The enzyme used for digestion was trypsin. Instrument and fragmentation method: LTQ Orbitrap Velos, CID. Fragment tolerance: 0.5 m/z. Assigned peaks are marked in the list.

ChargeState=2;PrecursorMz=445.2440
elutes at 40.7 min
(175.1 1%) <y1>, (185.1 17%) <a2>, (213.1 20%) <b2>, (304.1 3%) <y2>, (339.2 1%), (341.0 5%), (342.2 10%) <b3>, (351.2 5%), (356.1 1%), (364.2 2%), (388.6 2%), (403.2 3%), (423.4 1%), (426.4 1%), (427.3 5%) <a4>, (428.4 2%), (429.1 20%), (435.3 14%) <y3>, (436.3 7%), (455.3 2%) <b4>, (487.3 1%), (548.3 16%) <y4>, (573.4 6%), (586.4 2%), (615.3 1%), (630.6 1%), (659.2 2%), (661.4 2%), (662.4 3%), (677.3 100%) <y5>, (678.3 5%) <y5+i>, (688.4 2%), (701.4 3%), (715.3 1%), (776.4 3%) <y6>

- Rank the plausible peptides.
  LVEIMER (99%)